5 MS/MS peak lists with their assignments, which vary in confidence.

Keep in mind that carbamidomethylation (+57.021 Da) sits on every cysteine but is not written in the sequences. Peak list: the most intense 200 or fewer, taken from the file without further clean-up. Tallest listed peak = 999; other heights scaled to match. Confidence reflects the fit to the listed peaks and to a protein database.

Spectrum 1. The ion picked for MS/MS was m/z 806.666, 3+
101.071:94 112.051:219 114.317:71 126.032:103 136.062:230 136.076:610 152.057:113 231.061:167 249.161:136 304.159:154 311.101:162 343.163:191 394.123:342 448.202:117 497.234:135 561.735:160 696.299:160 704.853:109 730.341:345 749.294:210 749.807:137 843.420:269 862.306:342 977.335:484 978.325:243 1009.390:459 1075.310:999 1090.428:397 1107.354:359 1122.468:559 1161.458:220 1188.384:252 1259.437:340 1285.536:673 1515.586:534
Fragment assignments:
y4+ 448.202
y9+ 1075.310
y10+ 1188.384
y11+ 1259.437
b3+ 343.163
b7+ 730.341
b8+ 843.420
y8-H3PO4+ 862.306
y9-H3PO4+ 977.335
y10-H3PO4+ 1090.428
y11-H3PO4+ 1161.458
b5-H2O+ 497.234
internal-DD 231.061
imm. Q 101.071
Best hit: INDATTNISTQALDDS[Phospho]DDEGDK
Estimated probability: 90%
Mods: phosphorylation on S16
Molecular formula: C92H149N26O48P
Share of listed intensity explained: 43%
Cleavages seen: 7 of 21
Protein: Protein YIPF (A0A913Y656)
Position in protein: 54-75
Protein's organism: Exaiptasia diaphana

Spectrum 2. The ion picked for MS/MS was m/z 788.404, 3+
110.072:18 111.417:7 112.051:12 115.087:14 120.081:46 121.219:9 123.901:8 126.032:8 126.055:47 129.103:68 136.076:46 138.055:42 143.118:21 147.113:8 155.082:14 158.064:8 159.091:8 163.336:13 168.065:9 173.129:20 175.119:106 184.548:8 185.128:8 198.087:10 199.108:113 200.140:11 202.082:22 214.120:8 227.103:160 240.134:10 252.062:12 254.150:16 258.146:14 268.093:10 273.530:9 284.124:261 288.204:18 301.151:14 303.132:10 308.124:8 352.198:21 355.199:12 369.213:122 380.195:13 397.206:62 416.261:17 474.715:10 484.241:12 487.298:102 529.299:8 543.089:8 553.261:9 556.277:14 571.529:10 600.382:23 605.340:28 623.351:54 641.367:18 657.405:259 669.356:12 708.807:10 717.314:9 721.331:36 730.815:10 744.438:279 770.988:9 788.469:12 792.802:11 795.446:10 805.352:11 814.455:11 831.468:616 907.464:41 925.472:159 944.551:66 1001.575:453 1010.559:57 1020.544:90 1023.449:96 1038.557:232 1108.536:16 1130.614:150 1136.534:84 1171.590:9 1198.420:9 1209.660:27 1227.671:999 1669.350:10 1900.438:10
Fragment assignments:
y1+ 175.119
y2+ 288.204
y3+ 416.261
y4+ 487.298
y5+ 600.382
y6+ 657.405
y7+ 744.438
y8+ 831.468
y9+ 944.551
y10+ 1001.575
y11+ 1130.614
y12+ 1227.671
b2+ 200.140
b7+ 721.331
b11+ 1023.449
b12+ 1136.534
y12-H2O+ 1209.660
b7-H3PO4+ 623.351
b8-NH3+ 805.352
b10-H2O++ 474.715
b11-H3PO4+ 925.472
b12-H3PO4+ 1038.557
a12+ 1108.536
internal-PG 155.082
internal-LA 185.128
internal-PE-CO 199.108
internal-SGG 202.082
internal-PE 227.103
internal-GVT-H2O 240.134
internal-PGV 254.150
internal-GVT 258.146
internal-PEG 284.124
internal-TSGG 303.132
internal-PGVT 355.199
internal-GLPE 397.206
internal-PEGLS 484.241
Best hit: KAST[Phospho]PGVTSGGLPEGLSSGLAQLR
Estimated probability: 50%
Next best: KAS[Phospho]TPGVTSGGLPEGLSSGLAQLR (prob. 45%)
These differ only in where the modification sits.
Protein: Protein SMG9 (A0A913Y1W3)
Position in protein: 127-150
Protein's organism: Exaiptasia diaphana

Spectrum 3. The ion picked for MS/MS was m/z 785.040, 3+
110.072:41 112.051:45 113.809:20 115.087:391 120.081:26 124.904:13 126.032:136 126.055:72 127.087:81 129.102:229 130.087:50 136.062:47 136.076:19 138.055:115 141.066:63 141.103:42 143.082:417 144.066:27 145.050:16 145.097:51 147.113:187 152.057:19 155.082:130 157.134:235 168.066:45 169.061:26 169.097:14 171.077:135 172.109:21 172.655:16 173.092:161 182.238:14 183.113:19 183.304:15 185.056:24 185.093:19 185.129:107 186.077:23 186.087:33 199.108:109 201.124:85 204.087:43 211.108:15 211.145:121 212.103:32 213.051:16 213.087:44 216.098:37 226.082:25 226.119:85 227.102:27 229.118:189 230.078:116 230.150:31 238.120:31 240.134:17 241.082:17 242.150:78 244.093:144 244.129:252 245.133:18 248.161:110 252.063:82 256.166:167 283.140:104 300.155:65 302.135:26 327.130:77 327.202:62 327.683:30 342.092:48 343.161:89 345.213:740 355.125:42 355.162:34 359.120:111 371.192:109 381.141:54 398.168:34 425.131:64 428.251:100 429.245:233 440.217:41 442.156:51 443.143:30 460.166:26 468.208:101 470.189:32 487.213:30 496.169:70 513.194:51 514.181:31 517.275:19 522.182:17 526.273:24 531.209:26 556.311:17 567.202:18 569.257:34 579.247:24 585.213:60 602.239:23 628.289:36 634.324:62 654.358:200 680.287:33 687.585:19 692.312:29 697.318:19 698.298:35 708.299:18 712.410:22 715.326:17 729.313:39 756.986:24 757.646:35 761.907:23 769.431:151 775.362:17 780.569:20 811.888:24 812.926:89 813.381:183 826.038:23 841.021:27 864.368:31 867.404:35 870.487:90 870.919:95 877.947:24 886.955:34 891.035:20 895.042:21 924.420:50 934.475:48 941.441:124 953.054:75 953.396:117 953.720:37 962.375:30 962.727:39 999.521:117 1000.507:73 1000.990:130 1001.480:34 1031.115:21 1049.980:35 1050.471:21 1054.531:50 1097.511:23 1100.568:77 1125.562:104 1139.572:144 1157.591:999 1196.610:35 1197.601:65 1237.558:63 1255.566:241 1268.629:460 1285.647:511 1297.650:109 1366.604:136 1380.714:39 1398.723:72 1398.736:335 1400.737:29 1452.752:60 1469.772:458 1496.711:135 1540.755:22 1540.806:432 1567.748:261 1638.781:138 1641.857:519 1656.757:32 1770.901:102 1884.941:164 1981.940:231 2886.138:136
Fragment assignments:
y1+ 147.113
y2+ 248.161
y3+ 345.213
y7+ 867.404
y11+ 1255.566
y11++ 628.289
y12++ 692.312
y13+ 1496.711
y14+ 1567.748
y15+ 1638.781
b2+ 143.082
b3+ 256.166
b4+ 371.192
b7+ 715.326
y1-H2O+ 129.102
y1-NH3+ 130.087
y2-H2O+ 230.150
y3-H2O+ 327.202
y4-H3PO4+ 428.251
y5-H3PO4+ 556.311
y6-H3PO4+ 712.410
y7-H3PO4+ 769.431
y8-H3PO4+ 870.487
y9-H3PO4+ 999.521
y10-H3PO4+ 1100.568
y11-H3PO4+ 1157.591
y11-H2O+ 1237.558
y12-H3PO4+ 1285.647
y12-NH3+ 1366.604
y13-H3PO4+ 1398.736
y14-H3PO4+ 1469.772
y15-H3PO4+ 1540.806
y16-H3PO4+ 1641.857
y17-H3PO4+ 1770.901
y18-H3PO4+ 1884.941
b5-NH3+ 468.208
b7-H2O+ 697.318
b7-NH3+ 698.298
a2+ 115.087
internal-TA-CO 145.097
internal-TA-H2O 155.082
internal-AL-CO 157.134
internal-TA 173.092
internal-AL 185.129
internal-QG 186.087
internal-PT 199.108
internal-LD-CO 201.124
internal-NE-CO 216.098
internal-NE-H2O 226.082
internal-TAA-H2O 226.119
internal-LD 229.118
internal-DN 230.078
internal-LQ 242.150
internal-NE 244.093
internal-TAA 244.129
internal-ALD 300.155
internal-ETA 302.135
internal-LDN 343.161
internal-DNE 359.120
internal-DNET 460.166
internal-TAA 13C 245.133
Best hit: AALDNETAALQGTETGRQT[Phospho]PTK
Estimated probability: 98%
Mods: phosphorylation on T19
Molecular formula: C93H158N29O40P
Share of listed intensity explained: 61%
Cleavages seen: 12 of 21
Protein: Mic1 domain-containing protein (A0A913YMA1)
Position in protein: 426-447
Protein's organism: Exaiptasia diaphana

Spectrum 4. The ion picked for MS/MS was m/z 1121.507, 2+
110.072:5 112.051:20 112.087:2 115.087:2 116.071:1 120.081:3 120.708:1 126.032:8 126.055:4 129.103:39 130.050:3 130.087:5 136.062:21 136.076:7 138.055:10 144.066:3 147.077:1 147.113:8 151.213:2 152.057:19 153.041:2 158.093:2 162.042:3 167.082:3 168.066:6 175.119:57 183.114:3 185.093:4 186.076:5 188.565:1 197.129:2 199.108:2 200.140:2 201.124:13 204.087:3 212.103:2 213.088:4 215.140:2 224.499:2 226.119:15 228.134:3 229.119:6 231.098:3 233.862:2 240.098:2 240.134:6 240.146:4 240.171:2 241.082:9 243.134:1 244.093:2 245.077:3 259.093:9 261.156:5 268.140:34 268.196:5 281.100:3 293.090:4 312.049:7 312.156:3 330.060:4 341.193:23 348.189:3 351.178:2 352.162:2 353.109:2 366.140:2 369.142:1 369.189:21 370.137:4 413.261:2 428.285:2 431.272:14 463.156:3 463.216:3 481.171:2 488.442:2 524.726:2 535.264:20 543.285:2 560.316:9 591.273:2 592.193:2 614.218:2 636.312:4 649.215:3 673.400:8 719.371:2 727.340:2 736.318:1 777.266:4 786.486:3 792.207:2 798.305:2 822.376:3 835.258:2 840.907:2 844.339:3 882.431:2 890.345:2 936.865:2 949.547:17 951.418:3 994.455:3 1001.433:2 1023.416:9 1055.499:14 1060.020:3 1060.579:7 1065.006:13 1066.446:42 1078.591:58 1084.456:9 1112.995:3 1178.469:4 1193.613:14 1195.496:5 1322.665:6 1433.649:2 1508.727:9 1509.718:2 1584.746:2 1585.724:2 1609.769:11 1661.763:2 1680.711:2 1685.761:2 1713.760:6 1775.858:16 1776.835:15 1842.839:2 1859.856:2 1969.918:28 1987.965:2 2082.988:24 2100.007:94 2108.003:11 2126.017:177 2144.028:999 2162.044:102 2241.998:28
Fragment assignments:
y1+ 175.119
y3+ 431.272
y4+ 560.316
y5+ 673.400
y6+ 786.486
y7+ 949.547
y8+ 1078.591
y9+ 1193.613
y10+ 1322.665
y12+ 1508.727
y13+ 1609.769
b2+ 268.140
b3+ 369.189
y1-NH3+ 158.093
y3-H2O+ 413.261
y4-NH3+ 543.285
y8-H2O+ 1060.579
y15-H3PO4+ 1775.858
b3-H2O+ 351.178
b3-NH3+ 352.162
b5-H3PO4+ 535.264
b6-H3PO4+ 636.312
b8-H3PO4+ 822.376
b9-H3PO4+ 951.418
b10-H3PO4+ 1066.446
b11-H3PO4+ 1195.496
b13-H3PO4++ 736.318
b15-H3PO4+ 1713.760
b17-H3PO4+ 1969.918
a2+ 240.146
a3+ 341.193
p-NH3++ 1112.995
p+ 2241.998
imm. R-NH3 112.087
imm. Y 136.076
y12+ 13C 1509.718
Best hit: [Gln->pyro-Glu]-QRTPS[Phospho]TGEEDEYLIEQKR
Estimated probability: 85%
Next best: [Gln->pyro-Glu]-QRT[Phospho]PSTGEEDEYLIEQKR (prob. 5%)
These differ only in where the modification sits.
Mods: cyclisation to pyroglutamate on the N-terminus and phosphorylation on S5
Molecular formula: C91H145N26O38P
Share of listed intensity explained: 20%
Cleavages seen: 13 of 17
Protein: Coiled-coil domain-containing protein 93 (A0A913Y9I0)
Position in protein: 257-274
Protein's organism: Exaiptasia diaphana

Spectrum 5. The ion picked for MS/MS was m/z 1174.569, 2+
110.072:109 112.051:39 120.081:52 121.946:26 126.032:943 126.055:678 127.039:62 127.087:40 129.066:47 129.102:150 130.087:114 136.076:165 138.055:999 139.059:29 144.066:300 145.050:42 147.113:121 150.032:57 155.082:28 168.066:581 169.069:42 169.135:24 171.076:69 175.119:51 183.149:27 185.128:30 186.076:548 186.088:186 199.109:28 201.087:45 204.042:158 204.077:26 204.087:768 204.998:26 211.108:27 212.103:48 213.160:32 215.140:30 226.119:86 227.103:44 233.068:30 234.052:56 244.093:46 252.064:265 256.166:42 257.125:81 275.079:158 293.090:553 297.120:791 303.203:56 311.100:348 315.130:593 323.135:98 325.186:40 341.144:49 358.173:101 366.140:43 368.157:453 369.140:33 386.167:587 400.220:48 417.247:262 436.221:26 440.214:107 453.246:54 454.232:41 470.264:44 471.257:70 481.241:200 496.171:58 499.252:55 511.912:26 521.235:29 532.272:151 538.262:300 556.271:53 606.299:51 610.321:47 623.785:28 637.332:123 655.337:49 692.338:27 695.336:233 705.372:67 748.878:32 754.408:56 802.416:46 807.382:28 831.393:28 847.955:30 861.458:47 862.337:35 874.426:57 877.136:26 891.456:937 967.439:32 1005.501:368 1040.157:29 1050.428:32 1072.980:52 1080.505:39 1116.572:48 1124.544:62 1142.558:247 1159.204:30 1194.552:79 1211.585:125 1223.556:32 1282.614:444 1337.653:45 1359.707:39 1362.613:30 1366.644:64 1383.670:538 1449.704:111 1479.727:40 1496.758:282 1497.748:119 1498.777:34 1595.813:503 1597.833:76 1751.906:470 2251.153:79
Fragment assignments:
y1+ 147.113
y3+ 303.203
y4+ 417.247
y5+ 532.272
y6+ 695.336
y8+ 891.456
y9+ 1005.501
y10+ 1142.558
b3+ 315.130
b4+ 386.167
b5+ 499.252
b6+ 556.271
b7+ 655.337
b8+ 754.408
y1-H2O+ 129.102
y1-NH3+ 130.087
y4-NH3+ 400.220
y8-NH3+ 874.426
y10-H2O+ 1124.544
y11-H3PO4+ 1211.585
y11-H3PO4++ 606.299
y12-H3PO4+ 1282.614
y13-H3PO4+ 1383.670
y13-H3PO4++ 692.338
y14-H3PO4+ 1496.758
y14-H3PO4++ 748.878
y15-H3PO4+ 1595.813
y16-H3PO4++ 847.955
y17-H3PO4+ 1751.906
b3-H2O+ 297.120
b4-H2O+ 368.157
b4-NH3+ 369.140
b5-H2O+ 481.241
b6-H2O+ 538.262
b7-H2O+ 637.332
b14-H3PO4+ 1359.707
a4+ 358.173
a5+ 471.257
internal-AI 185.128
internal-GQ 186.088
internal-NP 212.103
internal-VI 213.160
internal-IT 215.140
internal-GVV 256.166
internal-GQA 257.125
imm. H 110.072
imm. Y 136.076
Best hit: EGQAIGVVITAS[Phospho]HNPVYDNGVK
Estimated probability: 99%
Mods: phosphorylation on S12
Molecular formula: C99H159N28O36P
Share of listed intensity explained: 51%
Cleavages seen: 14 of 21
Protein: Phosphoacetylglucosamine mutase (A0A913Y410)
Position in protein: 55-76
Protein's organism: Exaiptasia diaphana

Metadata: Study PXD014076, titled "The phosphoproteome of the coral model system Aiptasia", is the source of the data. Sampled organism(s): Exaiptasia diaphana. Digestion of the proteins employed trypsin. The peak lists were processed by MaxQuant, which moves fragments of known charge to their 1+ m/z.